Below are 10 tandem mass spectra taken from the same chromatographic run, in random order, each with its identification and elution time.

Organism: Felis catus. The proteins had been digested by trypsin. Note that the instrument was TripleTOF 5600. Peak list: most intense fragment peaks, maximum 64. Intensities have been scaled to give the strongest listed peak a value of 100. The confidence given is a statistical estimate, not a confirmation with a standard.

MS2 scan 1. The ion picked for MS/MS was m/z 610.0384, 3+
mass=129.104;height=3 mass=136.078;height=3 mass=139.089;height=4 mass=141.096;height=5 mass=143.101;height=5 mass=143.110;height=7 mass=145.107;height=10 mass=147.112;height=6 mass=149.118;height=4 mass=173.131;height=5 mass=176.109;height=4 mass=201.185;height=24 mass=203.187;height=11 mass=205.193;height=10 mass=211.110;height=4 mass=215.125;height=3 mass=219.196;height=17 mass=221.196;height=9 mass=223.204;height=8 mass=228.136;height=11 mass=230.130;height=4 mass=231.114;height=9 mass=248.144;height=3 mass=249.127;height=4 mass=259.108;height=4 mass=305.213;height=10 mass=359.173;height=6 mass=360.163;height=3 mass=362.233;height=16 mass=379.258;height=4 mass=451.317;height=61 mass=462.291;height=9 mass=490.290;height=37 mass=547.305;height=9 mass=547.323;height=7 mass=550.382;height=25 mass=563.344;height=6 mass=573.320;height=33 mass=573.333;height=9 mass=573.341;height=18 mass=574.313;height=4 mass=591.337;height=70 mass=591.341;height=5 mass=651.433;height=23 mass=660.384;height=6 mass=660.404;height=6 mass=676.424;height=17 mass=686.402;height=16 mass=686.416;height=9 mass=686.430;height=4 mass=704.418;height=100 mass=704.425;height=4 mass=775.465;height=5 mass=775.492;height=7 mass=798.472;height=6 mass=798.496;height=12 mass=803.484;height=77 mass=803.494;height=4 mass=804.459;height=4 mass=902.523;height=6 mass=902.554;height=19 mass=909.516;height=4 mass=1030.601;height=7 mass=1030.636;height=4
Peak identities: y1 at 451.317, b2 at 490.290, y2 at 550.382, y3 at 651.433, b6 at 902.554, a4 at 676.424, b1 at 362.233, y4 at 798.496, whole tag at 305.213, b3-H2O at 573.333, a2 at 462.291, b4-H2O at 686.416, a5 at 775.492, a3 at 563.344, b3 at 591.341, b4 at 704.425, b7 at 1030.636, b5 at 803.494, b3-NH3 at 574.313
Matches:
- [+304.2054]-GQTLVVQFTVK[+304.2054] (confidence 0.99)
Elution time: 35.7 minutes

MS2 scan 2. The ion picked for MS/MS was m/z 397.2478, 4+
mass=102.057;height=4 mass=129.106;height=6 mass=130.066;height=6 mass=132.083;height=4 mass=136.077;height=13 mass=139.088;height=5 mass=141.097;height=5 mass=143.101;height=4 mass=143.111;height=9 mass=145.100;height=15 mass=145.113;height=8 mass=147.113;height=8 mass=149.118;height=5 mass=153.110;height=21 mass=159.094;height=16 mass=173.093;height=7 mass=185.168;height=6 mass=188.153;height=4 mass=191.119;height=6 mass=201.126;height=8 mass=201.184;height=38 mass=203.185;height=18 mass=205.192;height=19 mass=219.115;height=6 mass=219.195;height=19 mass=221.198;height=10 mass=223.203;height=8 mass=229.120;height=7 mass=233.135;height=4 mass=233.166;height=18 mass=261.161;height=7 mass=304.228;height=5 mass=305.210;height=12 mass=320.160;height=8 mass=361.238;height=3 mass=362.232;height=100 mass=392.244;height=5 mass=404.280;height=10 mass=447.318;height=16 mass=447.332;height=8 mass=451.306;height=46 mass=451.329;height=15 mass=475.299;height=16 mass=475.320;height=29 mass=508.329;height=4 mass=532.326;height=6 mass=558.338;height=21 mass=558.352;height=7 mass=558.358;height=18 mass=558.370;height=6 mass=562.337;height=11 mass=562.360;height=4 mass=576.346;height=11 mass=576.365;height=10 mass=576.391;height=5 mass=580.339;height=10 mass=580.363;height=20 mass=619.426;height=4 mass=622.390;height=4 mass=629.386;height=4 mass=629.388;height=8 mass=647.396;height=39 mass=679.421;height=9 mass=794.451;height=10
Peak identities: b1 at 362.232, b4 at 647.396, b2 at 475.320, y2 at 580.363, b3-H2O at 558.358, a2 at 447.318, whole tag at 305.210, b3 at 576.365, y3 at 679.421, b4-H2O at 629.388, internal TAF at 320.160, y2-H2O at 562.360
Matches:
- [+304.2054]-GITAFIVEK[+304.2054] (confidence 0.99)
Elution time: 37.5 minutes

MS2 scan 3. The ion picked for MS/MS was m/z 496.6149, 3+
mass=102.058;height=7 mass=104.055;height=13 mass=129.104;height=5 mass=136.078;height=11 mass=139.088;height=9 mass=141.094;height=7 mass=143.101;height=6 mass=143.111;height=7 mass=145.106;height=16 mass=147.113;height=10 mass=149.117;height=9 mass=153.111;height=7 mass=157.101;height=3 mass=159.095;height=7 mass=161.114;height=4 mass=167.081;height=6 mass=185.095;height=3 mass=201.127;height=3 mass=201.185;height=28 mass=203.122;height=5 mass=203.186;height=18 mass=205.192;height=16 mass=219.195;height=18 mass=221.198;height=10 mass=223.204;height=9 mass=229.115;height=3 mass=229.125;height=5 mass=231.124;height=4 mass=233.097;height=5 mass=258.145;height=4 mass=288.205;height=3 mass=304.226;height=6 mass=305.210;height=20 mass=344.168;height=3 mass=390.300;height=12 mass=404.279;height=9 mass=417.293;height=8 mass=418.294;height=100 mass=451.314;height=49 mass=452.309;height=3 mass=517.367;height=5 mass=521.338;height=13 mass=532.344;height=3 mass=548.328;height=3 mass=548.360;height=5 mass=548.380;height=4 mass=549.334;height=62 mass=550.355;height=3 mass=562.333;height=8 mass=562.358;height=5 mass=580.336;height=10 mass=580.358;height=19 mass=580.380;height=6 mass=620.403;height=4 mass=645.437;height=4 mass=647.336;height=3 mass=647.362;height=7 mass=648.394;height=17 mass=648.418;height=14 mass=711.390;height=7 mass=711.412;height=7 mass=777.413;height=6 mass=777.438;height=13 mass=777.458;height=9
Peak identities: b1 at 418.294, b2 at 549.334, y1 at 451.314, whole tag at 305.210, y2 at 580.358, b3 at 648.394, immonium M at 104.055, a2 at 521.338, b4 at 777.438, a1 at 390.300, y3 at 711.390, a3 at 620.403, internal VE at 229.115
Matches:
- [+304.2054]-LMVEMEK[+304.2054] (confidence 0.99)
Elution time: 31.5 minutes

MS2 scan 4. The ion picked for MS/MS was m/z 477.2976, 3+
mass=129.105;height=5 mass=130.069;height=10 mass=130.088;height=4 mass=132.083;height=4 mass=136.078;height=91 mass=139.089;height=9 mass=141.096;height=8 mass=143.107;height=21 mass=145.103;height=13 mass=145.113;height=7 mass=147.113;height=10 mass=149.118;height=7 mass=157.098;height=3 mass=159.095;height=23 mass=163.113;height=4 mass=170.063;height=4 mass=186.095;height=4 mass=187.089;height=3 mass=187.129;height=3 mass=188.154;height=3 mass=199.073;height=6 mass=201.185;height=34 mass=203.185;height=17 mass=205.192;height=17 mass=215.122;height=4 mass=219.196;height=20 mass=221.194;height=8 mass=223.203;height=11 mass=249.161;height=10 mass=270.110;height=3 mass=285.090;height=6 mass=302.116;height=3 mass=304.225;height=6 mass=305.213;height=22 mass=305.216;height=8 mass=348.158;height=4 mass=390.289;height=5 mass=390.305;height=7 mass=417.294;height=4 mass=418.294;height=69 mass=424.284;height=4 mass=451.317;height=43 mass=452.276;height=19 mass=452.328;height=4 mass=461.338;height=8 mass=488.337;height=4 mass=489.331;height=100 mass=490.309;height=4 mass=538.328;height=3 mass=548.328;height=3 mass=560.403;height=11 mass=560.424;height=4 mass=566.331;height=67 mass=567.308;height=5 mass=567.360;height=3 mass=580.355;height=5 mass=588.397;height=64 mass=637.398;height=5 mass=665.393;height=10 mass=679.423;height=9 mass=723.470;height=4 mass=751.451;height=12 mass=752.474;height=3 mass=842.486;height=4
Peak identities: b2 at 489.331, b1 at 418.294, b3 at 588.397, y1 at 451.317, whole tag at 305.213, a3 at 560.403, y3 at 679.423, a2 at 461.338, y4 at 842.486, y2-H2O at 548.328
Matches:
- [+304.2054]-LAVYIDK[+304.2054] (confidence 0.98)
Elution time: 34.3 minutes

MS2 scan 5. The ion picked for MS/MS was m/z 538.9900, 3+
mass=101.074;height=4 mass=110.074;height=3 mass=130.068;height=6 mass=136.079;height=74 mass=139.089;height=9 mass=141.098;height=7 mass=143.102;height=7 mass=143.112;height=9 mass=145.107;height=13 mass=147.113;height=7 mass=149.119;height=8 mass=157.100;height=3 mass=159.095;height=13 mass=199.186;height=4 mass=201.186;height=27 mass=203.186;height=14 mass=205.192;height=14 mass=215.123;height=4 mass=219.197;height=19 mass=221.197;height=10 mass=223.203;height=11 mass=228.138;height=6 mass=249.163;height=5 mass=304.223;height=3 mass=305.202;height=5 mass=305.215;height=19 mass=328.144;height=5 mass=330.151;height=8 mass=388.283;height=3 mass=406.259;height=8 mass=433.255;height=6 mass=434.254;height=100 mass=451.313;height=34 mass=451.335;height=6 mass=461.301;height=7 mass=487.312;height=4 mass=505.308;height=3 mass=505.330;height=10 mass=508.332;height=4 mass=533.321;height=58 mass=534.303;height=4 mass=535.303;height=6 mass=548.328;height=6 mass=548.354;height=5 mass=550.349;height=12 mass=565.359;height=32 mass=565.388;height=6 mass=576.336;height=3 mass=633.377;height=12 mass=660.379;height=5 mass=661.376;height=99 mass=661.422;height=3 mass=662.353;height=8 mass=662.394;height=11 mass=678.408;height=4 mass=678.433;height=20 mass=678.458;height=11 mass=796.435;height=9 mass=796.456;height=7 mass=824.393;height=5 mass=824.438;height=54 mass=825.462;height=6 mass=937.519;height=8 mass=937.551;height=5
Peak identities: b1 at 434.254, b3 at 661.376, immonium Y at 136.079, b2 at 533.321, b4 at 824.438, y1 at 451.313, y2 at 565.359, y3 at 678.433, a3 at 633.377, a2 at 505.330, b5 at 937.519, a1 at 406.259, y2-NH3 at 548.328, y5-NH3 at 937.551, y3-NH3 at 661.422
Matches:
- [+304.2054]-EVQYLLNK[+304.2054] (confidence 0.99)
Elution time: 35.1 minutes

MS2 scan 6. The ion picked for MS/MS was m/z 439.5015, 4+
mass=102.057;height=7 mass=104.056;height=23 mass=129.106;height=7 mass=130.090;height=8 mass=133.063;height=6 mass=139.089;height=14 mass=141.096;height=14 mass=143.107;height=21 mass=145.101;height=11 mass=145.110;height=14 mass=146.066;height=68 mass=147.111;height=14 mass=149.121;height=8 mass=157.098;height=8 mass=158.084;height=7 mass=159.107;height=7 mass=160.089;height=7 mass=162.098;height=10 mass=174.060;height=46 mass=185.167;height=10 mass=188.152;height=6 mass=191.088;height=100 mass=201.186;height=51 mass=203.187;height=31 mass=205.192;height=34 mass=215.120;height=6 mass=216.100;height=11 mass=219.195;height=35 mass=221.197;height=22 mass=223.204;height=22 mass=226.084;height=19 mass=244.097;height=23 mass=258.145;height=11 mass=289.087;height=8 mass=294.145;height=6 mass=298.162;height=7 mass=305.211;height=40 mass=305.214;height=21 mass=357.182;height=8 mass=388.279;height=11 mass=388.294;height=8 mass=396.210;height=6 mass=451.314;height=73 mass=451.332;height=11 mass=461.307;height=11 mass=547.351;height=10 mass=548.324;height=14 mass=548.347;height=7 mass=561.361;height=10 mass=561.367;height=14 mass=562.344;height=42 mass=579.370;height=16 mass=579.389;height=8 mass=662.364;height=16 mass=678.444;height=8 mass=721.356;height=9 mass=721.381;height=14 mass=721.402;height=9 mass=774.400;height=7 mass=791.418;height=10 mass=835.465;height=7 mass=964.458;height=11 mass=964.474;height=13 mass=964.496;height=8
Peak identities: y1 at 451.314, a1 at 146.066, b1 at 174.060, y2-NH3 at 562.344, whole tag at 305.211, y2 at 579.370, y2-H2O at 561.367, b3 at 721.381, b5 at 964.474, internal DK[+304.2054]NE at 791.418, y3 at 678.444, b2 at 289.087
Matches:
- [+42.0106]-MDK[+304.2054]NELVQK[+304.2054] (confidence 0.99)
Elution time: 25.5 minutes

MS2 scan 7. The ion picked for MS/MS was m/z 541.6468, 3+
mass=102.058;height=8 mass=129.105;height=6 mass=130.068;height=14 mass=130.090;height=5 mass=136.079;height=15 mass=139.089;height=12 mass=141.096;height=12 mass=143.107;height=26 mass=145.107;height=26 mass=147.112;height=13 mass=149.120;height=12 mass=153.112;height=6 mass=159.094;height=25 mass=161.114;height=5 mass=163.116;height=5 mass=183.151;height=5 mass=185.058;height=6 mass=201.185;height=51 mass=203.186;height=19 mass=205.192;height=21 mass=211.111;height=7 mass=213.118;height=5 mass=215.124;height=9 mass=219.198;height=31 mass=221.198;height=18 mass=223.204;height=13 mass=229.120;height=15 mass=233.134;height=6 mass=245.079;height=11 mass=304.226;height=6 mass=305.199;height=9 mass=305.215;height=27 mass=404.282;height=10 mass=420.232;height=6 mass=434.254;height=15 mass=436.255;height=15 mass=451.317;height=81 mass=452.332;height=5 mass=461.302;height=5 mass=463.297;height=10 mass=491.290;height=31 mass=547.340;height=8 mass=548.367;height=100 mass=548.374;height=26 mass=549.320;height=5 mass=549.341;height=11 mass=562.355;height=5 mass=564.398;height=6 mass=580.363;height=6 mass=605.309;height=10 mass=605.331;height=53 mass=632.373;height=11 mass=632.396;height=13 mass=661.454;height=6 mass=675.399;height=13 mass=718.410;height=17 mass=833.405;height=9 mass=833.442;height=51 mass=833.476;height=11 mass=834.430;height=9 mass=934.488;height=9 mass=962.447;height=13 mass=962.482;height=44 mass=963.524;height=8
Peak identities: y1 at 451.317, b2 at 605.331, b4 at 833.442, b5 at 962.482, b1 at 491.290, y2 at 548.374, immonium W at 159.094, b3 at 718.410, a1 at 463.297, a5 at 934.488, y3 at 661.454
Matches:
- [+304.2054]-WNLDELPK[+304.2054] (confidence 0.99)
Elution time: 36.4 minutes

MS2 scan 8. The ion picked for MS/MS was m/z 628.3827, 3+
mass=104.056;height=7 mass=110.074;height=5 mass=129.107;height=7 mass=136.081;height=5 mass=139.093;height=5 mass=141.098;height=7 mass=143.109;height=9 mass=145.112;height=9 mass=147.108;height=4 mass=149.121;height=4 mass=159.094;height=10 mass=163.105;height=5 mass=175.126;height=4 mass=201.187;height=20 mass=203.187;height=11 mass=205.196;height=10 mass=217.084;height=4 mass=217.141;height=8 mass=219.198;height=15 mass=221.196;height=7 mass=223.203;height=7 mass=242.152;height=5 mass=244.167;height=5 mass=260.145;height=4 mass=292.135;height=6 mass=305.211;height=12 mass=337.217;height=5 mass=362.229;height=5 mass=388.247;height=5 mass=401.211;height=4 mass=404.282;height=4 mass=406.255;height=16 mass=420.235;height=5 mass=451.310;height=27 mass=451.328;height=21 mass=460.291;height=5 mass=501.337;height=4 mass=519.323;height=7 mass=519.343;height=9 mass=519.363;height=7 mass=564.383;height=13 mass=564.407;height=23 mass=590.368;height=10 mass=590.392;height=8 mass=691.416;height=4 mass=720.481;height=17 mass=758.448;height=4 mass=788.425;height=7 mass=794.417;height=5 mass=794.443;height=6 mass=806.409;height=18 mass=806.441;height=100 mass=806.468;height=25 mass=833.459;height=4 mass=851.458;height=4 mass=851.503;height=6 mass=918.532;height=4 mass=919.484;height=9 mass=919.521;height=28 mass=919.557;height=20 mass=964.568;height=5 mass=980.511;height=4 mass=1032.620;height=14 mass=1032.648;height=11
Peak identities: y1 at 451.310, b5 at 806.468, y2 at 564.407, b6 at 919.557, y4 at 720.481, b1 at 406.255, b7 at 1032.620, whole tag at 305.211, b2 at 519.343, b3 at 590.392, b2-H2O at 501.337, b4 at 691.416
Matches:
- [+304.2054]-TLATDILMGVLK[+304.2054] (confidence 0.99)
Elution time: 51.9 minutes

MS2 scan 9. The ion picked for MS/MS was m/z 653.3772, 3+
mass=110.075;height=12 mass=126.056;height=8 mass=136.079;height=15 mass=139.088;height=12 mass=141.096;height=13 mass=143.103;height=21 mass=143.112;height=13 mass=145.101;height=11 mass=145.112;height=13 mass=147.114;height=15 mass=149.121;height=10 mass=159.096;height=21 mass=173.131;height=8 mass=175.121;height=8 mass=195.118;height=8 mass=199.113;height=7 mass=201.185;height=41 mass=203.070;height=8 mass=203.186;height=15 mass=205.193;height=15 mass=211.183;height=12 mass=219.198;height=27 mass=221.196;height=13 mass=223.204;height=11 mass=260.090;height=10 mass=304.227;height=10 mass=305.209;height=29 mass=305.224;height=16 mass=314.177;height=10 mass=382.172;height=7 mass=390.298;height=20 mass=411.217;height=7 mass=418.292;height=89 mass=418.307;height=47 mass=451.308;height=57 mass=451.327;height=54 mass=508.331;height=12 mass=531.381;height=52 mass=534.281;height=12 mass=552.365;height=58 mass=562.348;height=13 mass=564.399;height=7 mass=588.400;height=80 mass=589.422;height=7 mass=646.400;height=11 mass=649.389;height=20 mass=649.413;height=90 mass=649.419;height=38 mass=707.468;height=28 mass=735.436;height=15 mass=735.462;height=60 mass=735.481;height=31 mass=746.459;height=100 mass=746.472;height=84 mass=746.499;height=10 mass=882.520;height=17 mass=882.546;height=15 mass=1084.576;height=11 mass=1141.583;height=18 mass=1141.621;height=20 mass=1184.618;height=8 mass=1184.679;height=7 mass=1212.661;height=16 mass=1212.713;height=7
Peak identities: b1 at 418.292, y4 at 746.472, b3 at 588.400, b4 at 735.462, y2 at 552.365, b2 at 531.381, y3 at 649.419, a1 at 390.298, b8 at 1141.621, b9 at 1212.661, b5 at 882.546, internal SDG at 260.090
Matches:
- [+304.2054]-ILGFFSDGAPPTK[+304.2054] (confidence 0.99)
Elution time: 49.1 minutes

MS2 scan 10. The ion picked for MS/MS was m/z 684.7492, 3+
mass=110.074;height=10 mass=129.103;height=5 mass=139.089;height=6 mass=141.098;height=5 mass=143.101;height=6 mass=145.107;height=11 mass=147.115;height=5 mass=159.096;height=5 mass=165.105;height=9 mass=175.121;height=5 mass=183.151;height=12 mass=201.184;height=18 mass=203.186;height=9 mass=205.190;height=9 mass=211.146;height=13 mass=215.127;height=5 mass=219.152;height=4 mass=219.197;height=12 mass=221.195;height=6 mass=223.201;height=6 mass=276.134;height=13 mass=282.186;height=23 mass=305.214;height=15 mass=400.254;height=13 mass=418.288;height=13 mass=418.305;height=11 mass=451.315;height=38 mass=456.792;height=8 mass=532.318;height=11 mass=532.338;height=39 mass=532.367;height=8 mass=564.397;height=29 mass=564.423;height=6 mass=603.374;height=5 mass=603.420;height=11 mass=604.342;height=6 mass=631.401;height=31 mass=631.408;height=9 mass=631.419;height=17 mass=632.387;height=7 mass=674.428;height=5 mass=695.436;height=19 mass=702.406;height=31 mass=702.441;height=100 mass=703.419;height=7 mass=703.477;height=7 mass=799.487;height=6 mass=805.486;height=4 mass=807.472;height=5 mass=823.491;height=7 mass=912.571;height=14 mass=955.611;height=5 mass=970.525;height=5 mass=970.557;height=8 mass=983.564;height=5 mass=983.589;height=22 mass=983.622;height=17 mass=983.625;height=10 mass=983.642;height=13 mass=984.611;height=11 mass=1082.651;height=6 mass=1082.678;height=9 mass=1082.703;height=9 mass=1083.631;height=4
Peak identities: b4 at 702.441, b2 at 532.338, y1 at 451.315, y2 at 564.397, y3 at 695.436, b7 at 983.622, b6 at 912.571, b1 at 418.288, a3 at 603.420, b8 at 1082.678, b3 at 631.408, y5 at 970.557, y4 at 823.491, b5 at 799.487, a7 at 955.611, y4-H2O at 805.486
Matches:
- [+304.2054]-LNVAPLAVFQMLK[+304.2054] (confidence 0.99)
Elution time: 53.0 minutes